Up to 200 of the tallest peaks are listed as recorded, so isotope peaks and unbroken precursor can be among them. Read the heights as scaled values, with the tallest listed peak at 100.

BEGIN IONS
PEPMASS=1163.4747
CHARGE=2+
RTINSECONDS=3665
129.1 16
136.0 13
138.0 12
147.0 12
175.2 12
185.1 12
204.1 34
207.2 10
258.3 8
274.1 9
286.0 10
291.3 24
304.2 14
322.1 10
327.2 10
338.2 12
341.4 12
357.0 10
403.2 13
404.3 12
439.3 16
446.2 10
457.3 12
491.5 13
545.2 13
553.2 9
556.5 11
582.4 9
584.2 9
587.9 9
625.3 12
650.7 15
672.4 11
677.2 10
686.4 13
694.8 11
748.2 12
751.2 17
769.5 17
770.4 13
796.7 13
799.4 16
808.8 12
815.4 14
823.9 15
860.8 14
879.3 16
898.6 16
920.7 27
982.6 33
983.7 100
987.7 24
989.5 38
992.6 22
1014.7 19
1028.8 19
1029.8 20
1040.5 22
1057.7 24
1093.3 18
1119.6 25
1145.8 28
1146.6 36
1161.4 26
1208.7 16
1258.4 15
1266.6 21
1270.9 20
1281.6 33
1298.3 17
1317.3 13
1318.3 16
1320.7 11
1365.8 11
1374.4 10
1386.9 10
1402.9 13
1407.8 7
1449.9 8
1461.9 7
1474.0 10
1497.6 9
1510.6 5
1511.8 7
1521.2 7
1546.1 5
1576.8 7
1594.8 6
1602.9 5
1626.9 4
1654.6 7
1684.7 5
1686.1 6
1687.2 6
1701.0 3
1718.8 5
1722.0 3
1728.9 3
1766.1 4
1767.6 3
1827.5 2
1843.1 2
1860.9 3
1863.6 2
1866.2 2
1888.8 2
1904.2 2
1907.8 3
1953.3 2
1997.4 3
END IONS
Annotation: 147.0 y1, 204.1 y2, 291.3 y3, 491.5 y5, 769.5 y7, 989.5 y9, 1281.6 y11, 1511.8 y13, 1626.9 y14, 322.1 b3, 815.4 b8, 129.1 y1-H2O, 304.2 b3-H2O, 625.3 b6-H2O, 1654.6 b15-H2O, 207.2 a2, 457.3 a4, 672.4 a7, 136.0 imm Y
Candidate: FSSYSAGDDDYEGYDYSLSGK
Assignment confidence: 0.99
Modified residues: none; Elemental formula: C102H136N22O41; Precursor error: +4.9 ppm; Share of listed intensity explained: 21%; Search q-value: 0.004; Stretches of unproven order: F1-S3, Y4-G7, Y11-E12, G13-Y14, D15-Y16, S17-L18

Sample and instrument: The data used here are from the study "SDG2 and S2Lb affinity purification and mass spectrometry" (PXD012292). Source species: Arabidopsis thaliana. Recorded for this sample: material: seedlings; time: 10 days old. Enzyme used for proteolysis: trypsin. Run on Orbitrap Fusion. Fragment tolerance: 0.5 m/z.